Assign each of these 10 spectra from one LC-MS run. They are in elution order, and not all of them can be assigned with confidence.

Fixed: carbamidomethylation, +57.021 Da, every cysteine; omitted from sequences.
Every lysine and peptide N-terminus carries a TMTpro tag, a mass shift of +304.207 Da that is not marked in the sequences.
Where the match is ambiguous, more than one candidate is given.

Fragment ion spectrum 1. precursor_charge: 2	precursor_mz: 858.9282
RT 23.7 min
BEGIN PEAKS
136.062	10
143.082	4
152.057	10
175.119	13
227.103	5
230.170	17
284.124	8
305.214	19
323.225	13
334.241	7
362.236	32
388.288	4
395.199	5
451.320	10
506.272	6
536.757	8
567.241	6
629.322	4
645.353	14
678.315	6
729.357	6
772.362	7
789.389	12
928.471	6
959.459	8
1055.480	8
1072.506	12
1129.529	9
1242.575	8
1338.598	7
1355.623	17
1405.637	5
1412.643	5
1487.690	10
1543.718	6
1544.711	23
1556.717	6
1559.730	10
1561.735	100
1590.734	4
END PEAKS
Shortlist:
* GP[Oxidation]P[Oxidation]GP[Oxidation]P[Oxidation]GP[Oxidation]P[Oxidation]GPSFR [70%]
* anything else [30%]
Fragment matches: y1 at 175.119; y4 at 506.272; y7 at 789.389; y7^2 at 395.199; y9 at 959.459; y10 at 1072.506; y10^2 at 536.757; y11 at 1129.529; y12 at 1242.575; y13 at 1355.623; y13^2 at 678.315; b1 at 362.236; b4 at 645.353; b7 at 928.471; y7-NH3 at 772.362; y10-NH3 at 1055.480; y13-NH3 at 1338.598; a1 at 334.241; int. P[Oxidation]P[Oxidation]G at 284.124; int. P[Oxidation]P[Oxidation]GP[Oxidation]P[Oxidation]G at 567.241; tag ion at 305.214

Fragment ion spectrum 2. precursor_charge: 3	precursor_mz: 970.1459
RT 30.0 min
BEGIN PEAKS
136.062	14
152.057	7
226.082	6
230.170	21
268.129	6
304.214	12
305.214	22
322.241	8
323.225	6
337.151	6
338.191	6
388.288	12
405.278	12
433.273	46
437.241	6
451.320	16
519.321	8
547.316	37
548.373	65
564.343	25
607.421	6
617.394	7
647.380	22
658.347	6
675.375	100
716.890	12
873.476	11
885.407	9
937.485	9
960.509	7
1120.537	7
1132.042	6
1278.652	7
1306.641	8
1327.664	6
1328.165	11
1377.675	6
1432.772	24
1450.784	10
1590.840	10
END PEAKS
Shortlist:
* QNQPTSCVSAPASSETSRS[Phospho]PK isolated at M+1 [75%]
* QNQPTSCVSAPASSETS[Phospho]RSPK isolated at M+1 [5%]
* QNQPTSCVSAPASS[Phospho]ETSRSPK isolated at M+1 [5%]
Localization is not certain.
Fragment matches for the leading candidate: y1 at 451.320; y2 at 548.373; b1 at 433.273; b2 at 547.316; b3 at 675.375; b5 at 873.476; b6 at 960.509; b7 at 1120.537; b9 at 1306.641; b10 at 1377.675; y3-H3PO4 at 617.394; y11-H3PO4 at 1432.772; y11-H3PO4^2 at 716.890; y13-H3PO4 at 1590.840; b3-NH3 at 658.347; a1 at 405.278; a2 at 519.321; a3 at 647.380; tag ion at 305.214

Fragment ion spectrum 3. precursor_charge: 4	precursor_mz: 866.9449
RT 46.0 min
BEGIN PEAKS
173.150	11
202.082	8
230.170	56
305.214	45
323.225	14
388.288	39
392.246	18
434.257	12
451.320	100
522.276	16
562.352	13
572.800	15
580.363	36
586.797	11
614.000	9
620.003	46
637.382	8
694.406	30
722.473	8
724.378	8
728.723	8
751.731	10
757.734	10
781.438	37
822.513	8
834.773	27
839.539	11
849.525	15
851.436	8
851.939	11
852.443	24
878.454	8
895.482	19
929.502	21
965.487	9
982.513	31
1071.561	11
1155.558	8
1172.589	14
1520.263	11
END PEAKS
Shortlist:
* STGSSYREPKSS[Phospho]PTQSLSNSNEK isolated at M+1 [75%]
* STGSSYREPKS[Phospho]SPTQSLSNSNEK isolated at M+1 [20%]
Localization is not certain.
Fragment matches for the leading candidate: y1 at 451.320; y2 at 580.363; y3 at 694.406; y4 at 781.438; y5 at 895.482; y6 at 982.513; b1 at 392.246; b5 at 724.378; b7^2 at 522.276; b8 at 1172.589; b8^2 at 586.797; y2-H2O at 562.352; y5-NH3 at 878.454; y6-NH3 at 965.487; b8-NH3 at 1155.558; b12-H3PO4^2 at 929.502; int. SN at 202.082; tag ion at 305.214

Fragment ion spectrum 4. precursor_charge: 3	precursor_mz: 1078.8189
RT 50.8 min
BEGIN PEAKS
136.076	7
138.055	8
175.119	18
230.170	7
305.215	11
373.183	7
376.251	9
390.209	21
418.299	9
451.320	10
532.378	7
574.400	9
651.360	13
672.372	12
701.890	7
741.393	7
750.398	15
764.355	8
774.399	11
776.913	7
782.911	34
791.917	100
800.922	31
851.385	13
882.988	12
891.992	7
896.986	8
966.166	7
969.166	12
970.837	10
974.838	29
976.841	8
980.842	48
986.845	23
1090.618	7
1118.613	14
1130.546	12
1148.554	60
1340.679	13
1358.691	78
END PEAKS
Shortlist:
* LREQGTES[Phospho]RSS[Phospho]T[Phospho]PLPTVSSSAENTR [25%]
* LREQGTES[Phospho]RS[Phospho]ST[Phospho]PLPTVSSSAENTR [20%]
* LREQGTESRS[Phospho]S[Phospho]T[Phospho]PLPTVSSSAENTR [10%]
* anything else [45%]
Localization is not certain.
Fragment matches for the leading candidate: y1 at 175.119; y3 at 390.209; y7 at 764.355; y8 at 851.385; y11 at 1148.554; y13 at 1358.691; b1 at 418.299; b2 at 574.400; b7 at 1118.613; y3-NH3 at 373.183; y11-H2O at 1130.546; y13-H2O at 1340.679; b9-H3PO4^2 at 672.372; a7 at 1090.618; tag ion at 305.215

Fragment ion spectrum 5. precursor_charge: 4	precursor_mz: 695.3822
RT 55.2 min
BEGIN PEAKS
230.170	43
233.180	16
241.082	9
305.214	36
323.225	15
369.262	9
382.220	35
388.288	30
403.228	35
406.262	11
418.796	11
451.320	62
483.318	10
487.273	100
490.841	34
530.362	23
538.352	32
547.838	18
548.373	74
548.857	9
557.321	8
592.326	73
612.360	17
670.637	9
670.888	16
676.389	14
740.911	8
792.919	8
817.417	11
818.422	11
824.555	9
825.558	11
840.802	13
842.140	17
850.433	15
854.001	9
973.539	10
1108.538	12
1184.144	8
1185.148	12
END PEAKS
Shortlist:
* TADGRVS[Phospho]PAGGTLDDKPK isolated at M+1 [90%]
Modified residues: phosphorylation on S7; Backbone bonds with an ion: 7 of 17
Fragment matches: y1 at 451.320; y2 at 548.373; y3^2 at 490.841; y11^2 at 854.001; b1 at 406.262; b3 at 592.326; b5^2 at 403.228; y2-H2O at 530.362; b7-H3PO4 at 973.539; b7-H3PO4^2 at 487.273; b14-H3PO4^2 at 792.919; b15-H3PO4^2 at 850.433; precursor-H3PO4^4 at 670.637; tag ion at 305.214; precursor-H3PO4^4 iso1 at 670.888

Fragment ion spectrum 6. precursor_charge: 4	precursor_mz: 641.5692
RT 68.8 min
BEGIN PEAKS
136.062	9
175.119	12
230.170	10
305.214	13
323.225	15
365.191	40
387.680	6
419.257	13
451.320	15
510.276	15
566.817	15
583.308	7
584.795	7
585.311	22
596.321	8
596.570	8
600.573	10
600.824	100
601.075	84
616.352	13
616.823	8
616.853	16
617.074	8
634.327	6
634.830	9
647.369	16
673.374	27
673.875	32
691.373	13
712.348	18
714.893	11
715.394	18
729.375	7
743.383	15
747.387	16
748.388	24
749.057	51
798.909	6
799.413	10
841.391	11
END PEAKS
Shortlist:
* NIDRSEIVNM[Oxidation]LEGS[Phospho]GRQSR isolated at M+2 [50%]
* NIDRSEIVNM[Oxidation]LEGSGRQS[Phospho]R isolated at M+2 [40%]
Localization is not certain.
Fragment matches for the leading candidate: y1 at 175.119; b1 at 419.257; b3 at 647.369; b6^2 at 510.276; b7^2 at 566.817; b8^2 at 616.352; b9^2 at 673.374; y7-H3PO4 at 729.375; y7-H3PO4^2 at 365.191; tag ion at 305.214; b8^2 iso1 at 616.853; b9^2 iso1 at 673.875

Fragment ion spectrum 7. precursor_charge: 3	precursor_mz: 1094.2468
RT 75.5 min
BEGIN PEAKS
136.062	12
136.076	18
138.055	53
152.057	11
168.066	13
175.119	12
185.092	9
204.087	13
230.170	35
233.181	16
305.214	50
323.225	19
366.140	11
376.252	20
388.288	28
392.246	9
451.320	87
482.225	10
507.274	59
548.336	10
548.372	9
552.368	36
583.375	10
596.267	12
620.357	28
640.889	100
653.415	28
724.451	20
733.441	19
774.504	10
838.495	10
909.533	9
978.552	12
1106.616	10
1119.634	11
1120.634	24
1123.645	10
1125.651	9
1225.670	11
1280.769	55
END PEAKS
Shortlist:
* SDILKDPPSEANSIQS[Phospho]ANATTK isolated at M+1 [55%]
* SDILKDPPSEAN[Deamidated]SIQS[Phospho]ANATTK [35%]
A deamidated peptide is hard to tell from a heavier isotope of the unmodified one.
Fragment matches for the leading candidate: y1 at 451.320; y2 at 552.368; y3 at 653.415; y4 at 724.451; y5 at 838.495; y6 at 909.533; b1 at 392.246; b2 at 507.274; b3 at 620.357; b4 at 733.441; b5^2 at 583.375; b6 at 1280.769; b6^2 at 640.889; y7-H3PO4 at 978.552; y8-H3PO4 at 1106.616; int. PS at 185.092; int. PPSEA at 482.225; int. KD at 548.336; int. PPSEAN at 596.267; int. DILK at 774.504; tag ion at 305.214

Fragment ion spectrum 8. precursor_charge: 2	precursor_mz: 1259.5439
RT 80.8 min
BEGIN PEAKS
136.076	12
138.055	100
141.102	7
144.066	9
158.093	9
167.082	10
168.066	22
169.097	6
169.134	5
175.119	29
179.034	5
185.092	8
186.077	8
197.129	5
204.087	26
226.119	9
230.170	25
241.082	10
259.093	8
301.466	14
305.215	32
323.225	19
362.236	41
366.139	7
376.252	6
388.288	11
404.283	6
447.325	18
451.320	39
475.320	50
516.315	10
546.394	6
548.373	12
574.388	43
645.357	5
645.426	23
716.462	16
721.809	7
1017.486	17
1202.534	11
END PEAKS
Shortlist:
* GLVAAY[Phospho]S[Phospho]GDSDNEEELVER isolated at M+1 [40%]
* GLVAAYS[Phospho]GDS[Phospho]DNEEELVER isolated at M+1 [30%]
* GLVAAY[Phospho]SGDS[Phospho]DNEEELVER isolated at M+1 [25%]
Localization is not certain.
Fragment matches for the leading candidate: y1 at 175.119; y4 at 516.315; y5 at 645.357; y8 at 1017.486; b1 at 362.236; b2 at 475.320; b3 at 574.388; b4 at 645.426; b5 at 716.462; y1-NH3 at 158.093; a2 at 447.325; a3 at 546.394; int. EE-H2O at 241.082; int. EE at 259.093; Y immonium at 136.076; tag ion at 305.215

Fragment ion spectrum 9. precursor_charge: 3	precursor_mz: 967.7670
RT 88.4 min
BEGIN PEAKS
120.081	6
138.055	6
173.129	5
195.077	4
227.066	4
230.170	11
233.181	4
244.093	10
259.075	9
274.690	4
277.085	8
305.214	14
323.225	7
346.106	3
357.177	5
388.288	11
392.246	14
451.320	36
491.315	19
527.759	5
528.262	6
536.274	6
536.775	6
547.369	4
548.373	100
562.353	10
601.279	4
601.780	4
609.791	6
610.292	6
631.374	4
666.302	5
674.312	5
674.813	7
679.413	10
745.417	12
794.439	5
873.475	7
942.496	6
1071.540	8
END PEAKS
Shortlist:
* SVAS[Phospho]NQS[Phospho]EMEYSSLQDMPK isolated at M+2 [40%]
* SVAS[Phospho]NQSEMEYS[Phospho]SLQDMPK isolated at M+2 [20%]
* SVAS[Phospho]NQSEMEYSS[Phospho]LQDMPK isolated at M+2 [20%]
* SVAS[Phospho]NQSEMEY[Phospho]SSLQDMPK isolated at M+2 [10%]
Localization is not certain.
Fragment matches for the leading candidate: y1 at 451.320; y2 at 548.373; y2^2 at 274.690; y3 at 679.413; y4 at 794.439; b1 at 392.246; b2 at 491.315; b3 at 562.353; b4-H3PO4 at 631.374; b5-H3PO4 at 745.417; b6-H3PO4 at 873.475; int. QD at 244.093; int. LQD at 357.177; tag ion at 305.214

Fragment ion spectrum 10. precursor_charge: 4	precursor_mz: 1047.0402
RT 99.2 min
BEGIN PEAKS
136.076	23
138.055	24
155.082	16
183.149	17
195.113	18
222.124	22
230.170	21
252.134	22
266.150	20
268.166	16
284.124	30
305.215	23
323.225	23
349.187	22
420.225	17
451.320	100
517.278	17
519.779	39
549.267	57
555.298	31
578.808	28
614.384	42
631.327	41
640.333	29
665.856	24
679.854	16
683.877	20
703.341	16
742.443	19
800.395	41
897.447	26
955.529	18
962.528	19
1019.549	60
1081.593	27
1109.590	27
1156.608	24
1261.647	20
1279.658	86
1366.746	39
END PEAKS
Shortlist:
* RSSSSSAAAST[Phospho]PPPGPPAPADPLGYLPLHGGYQYK isolated at M+2 [75%]
* RSSSSSAAAS[Phospho]TPPPGPPAPADPLGYLPLHGGYQYK isolated at M+2 [15%]
Localization is not certain.
Fragment matches for the leading candidate: y1 at 451.320; y2 at 614.384; y3 at 742.443; y5 at 962.528; y6 at 1019.549; y7 at 1156.608; y7^2 at 578.808; y9 at 1366.746; y9^2 at 683.877; y14^2 at 955.529; b8^2 at 519.779; b9 at 1109.590; b9^2 at 555.298; b11-H3PO4 at 1279.658; b11-H3PO4^2 at 640.333; a9 at 1081.593; int. PG at 155.082; int. PP at 195.113; int. PPG at 252.134; int. PPA at 266.150; int. PLG at 268.166; int. PAD at 284.124; int. PPPG at 349.187; int. PGPPA at 420.225; int. PPGPPA at 517.278; int. PPAPAD at 549.267; Y immonium at 136.076; tag ion at 305.215

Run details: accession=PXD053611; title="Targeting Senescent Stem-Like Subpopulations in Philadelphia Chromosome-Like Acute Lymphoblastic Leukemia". Species of origin: Mus musculus. Cells were lysed, digested, desalted and labelled with TMT16, then pooled. The pool was separated by high-pH HPLC into 40 fractions concatenated to 20. Phosphopeptides were enriched with TiO2 and analysed on a Q Exactive HF. The sample: run type: fraction series; material: leukemia cells from xenograft; health: CRLF2-rearranged Ph-like B-cell acute lymphoblastic leukemia; treatment: ruxolitinib in vivo; extract: TiO2 phosphopeptide enrichment; mixed channels: ruxolitinib 0, 3, 7, 28, 56 days in two xenograft models; fraction: 16. Cleavage enzyme: trypsin. Mass spectrometer: Q Exactive HF. Fragmentation method: HCD.